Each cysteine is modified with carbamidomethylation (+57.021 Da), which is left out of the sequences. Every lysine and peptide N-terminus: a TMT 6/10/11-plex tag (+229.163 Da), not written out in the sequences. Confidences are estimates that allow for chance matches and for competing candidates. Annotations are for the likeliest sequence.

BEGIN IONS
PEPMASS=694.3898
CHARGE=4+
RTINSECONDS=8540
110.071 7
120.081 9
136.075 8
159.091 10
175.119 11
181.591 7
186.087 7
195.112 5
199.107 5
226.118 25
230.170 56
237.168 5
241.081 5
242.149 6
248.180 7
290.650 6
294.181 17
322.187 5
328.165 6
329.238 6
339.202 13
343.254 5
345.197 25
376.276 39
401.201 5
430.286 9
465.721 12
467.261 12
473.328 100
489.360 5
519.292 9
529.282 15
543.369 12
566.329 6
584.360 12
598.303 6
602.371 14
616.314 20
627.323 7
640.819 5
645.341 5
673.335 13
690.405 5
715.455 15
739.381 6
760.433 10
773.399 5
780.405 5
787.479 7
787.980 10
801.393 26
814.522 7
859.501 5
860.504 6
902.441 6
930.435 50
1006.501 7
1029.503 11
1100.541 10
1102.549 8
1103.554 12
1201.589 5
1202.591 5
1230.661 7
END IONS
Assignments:
m/z 376.276: y1
m/z 473.328: y2
m/z 237.168: y2++
m/z 602.371: y3
m/z 715.455: y4
m/z 814.522: y5
m/z 787.479: y12++
m/z 345.197: b1
m/z 529.282: b3
m/z 616.314: b4
m/z 673.335: b5
m/z 801.393: b6
m/z 930.435: b7
m/z 1029.503: b8
m/z 1100.541: b9
m/z 1201.589: b10
m/z 584.360: y3-H2O
m/z 598.303: b4-H2O
m/z 645.341: a5
m/z 773.399: a6
m/z 902.441: a7
m/z 186.087: int(GQ)
m/z 195.112: int(PP)
m/z 199.107: int(TP)
m/z 226.118: int(PQ)
m/z 242.149: int(QL)
m/z 294.181: int(PPV)
m/z 339.202: int(PQL)
m/z 401.201: int(EVAT)
m/z 467.261: int(PQLQ)
m/z 519.292: int(PPVPQ)
m/z 566.329: int(PQLQV)
m/z 230.170: cleaved tag
m/z 787.980: y12++ isotope
m/z 1202.591: b10 isotope
Peptide call: DPSSGQEVATPPVPQLQVLEPK
Confidence: very high, 99%
Modifications: only the fixed ones
Elemental formula: C118[13C]8H206N28[15N]2O39
Calculated monoisotopic mass: 2773.5268 Da
Precursor error: +1.2 ppm
Intensity explained: 73%
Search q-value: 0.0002
Neutral mass: 2773.530 Da
Stretches of unproven order: P2-S3, P11-Q17

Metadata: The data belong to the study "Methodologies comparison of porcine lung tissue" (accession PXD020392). This one is from Sus scrofa domesticus. Sample conditions: material: lung tissue; tmt mix: control and hydrogen sulfide inhalation lung samples; fraction: fraction 4. Proteolysis: trypsin. Instrument: Orbitrap Fusion Lumos; fragmentation: HCD.